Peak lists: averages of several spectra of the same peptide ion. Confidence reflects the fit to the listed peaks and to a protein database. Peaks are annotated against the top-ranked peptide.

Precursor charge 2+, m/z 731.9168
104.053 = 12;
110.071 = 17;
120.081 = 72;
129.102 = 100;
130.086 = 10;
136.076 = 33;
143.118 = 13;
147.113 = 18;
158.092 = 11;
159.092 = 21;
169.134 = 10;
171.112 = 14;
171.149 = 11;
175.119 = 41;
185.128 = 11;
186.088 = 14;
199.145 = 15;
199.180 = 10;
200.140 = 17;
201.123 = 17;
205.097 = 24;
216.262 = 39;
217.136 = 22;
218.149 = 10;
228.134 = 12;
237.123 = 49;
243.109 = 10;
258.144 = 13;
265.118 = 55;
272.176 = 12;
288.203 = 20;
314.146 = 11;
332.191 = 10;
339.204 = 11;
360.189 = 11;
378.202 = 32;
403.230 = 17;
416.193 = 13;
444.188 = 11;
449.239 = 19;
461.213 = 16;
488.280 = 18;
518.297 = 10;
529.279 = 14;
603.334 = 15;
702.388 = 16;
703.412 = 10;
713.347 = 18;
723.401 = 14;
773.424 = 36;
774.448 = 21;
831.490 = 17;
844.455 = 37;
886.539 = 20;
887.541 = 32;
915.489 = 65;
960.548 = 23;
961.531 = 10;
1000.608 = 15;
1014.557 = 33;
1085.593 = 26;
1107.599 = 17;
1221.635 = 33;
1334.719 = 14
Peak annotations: 175.119 [y1], 288.203 [y2], 518.297 [y4], 831.490 [y7], 960.548 [y8], 1107.599 [y9], 1221.635 [y10], 1334.719 [y11], 360.189 [b6^2], 158.092 [y1-17], 339.204 [b3-17], 723.401 [precursor-17^2], 120.081 [F immonium]
Best match: KLNFESILTELR
Match probability: 99%
Modifications: none | Calculated monoisotopic mass: 1461.8191 Da | Bond coverage: 9 of 11 | Organism: Escherichia coli

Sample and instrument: The sample was sourced from Escherichia coli. MS/MS fragmentation: HCD.